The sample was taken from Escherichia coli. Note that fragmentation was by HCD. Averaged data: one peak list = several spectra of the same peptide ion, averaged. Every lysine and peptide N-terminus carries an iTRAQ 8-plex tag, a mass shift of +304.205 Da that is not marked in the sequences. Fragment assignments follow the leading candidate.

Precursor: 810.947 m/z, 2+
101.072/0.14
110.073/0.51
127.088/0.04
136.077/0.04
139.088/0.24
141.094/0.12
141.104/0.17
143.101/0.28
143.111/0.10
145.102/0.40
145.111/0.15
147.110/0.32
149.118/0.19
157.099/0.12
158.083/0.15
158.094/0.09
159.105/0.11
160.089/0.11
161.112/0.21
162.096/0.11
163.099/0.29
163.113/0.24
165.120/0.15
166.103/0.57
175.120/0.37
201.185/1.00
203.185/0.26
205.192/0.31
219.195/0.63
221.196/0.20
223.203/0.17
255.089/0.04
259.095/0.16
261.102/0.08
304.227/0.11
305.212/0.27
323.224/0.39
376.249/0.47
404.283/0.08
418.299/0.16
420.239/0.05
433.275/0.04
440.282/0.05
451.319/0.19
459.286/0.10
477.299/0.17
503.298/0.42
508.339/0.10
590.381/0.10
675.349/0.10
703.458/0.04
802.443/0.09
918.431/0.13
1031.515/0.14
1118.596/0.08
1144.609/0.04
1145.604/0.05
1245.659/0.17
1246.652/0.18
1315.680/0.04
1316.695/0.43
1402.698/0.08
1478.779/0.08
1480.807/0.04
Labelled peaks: 175.120 is y1+, 503.298 is y4+, 675.349 is y6+, 918.431 is y8+, 1031.515 is y9+, 1144.609 is y10+, 1245.659 is y11+, 376.249 is b1+, 477.299 is b2+, 590.381 is b3+, 703.458 is b4+, 1118.596 is b8+, 158.094 is y1-NH3+, 459.286 is b2-H2O+, 802.443 is p-NH3++, 305.212 is cleaved tag, 1145.604 is y10+ iso1, 1246.652 is y11+ iso1
Candidate: ATIINEGDINTR
Conf.: very strong, 99%
Other possibilities: n/a
Mods: only the fixed ones
Calculated mass: 1619.8786 Da
Organism: Escherichia coli
Residues whose order the peaks leave open: N5-E6, G7-D8, I9-T11